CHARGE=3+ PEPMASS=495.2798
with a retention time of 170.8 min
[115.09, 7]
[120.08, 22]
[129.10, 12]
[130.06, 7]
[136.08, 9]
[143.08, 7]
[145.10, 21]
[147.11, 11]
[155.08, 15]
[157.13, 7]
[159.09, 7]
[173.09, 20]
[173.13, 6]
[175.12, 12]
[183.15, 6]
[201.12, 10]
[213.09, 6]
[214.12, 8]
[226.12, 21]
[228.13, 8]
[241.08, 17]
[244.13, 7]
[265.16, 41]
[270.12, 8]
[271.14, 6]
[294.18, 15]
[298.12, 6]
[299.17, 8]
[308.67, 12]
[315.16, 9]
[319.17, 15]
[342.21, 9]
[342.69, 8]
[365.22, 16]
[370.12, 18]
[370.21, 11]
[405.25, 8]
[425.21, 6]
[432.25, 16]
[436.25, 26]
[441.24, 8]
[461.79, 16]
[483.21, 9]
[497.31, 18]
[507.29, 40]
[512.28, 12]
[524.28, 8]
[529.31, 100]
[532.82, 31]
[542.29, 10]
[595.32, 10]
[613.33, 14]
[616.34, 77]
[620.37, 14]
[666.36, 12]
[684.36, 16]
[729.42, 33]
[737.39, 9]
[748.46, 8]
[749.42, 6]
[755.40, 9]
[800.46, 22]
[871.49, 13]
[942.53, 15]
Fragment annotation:
- y1, 175.12
- y3, 319.17
- y4, 432.25
- y5, 529.31
- y5²⁺, 265.16
- y6, 616.34
- y6²⁺, 308.67
- y7, 729.42
- y7²⁺, 365.22
- y8, 800.46
- y9, 871.49
- y9²⁺, 436.25
- y10, 942.53
- b2, 173.09
- b3, 244.13
- b4, 315.16
- b7, 542.29
- b8, 613.33
- b9, 684.36
- b10, 755.40
- y5-NH3, 512.28
- b2-H2O, 155.08
- b3-H2O, 226.12
- b6-H2O, 425.21
- b7-H2O, 524.28
- b8-H2O, 595.32
- b9-H2O, 666.36
- b10-H2O, 737.39
- a2, 145.10
- internal AA-CO, 115.09
- internal AA, 143.08
- internal LS-CO, 173.13
- internal LS, 201.12
- internal AAA, 214.12
- internal AGV, 228.13
- internal AAAG, 271.14
- internal AAGV, 299.17
Candidates:
* ATAAAGVAAALSPLSGR (0.99)
Theoretical neutral mass: 1482.8154 Da; Share of listed intensity explained: 66%; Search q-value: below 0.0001; Residues the ladder does not order: A1-T2, A5-V7, S15-G16

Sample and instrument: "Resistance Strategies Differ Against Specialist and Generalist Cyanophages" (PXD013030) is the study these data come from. Recorded for this sample: organism: Synechococcus; treatment: cyanophage infection. Proteins were proteolysed with trypsin. Data were collected with HCD fragmentation on Q Exactive.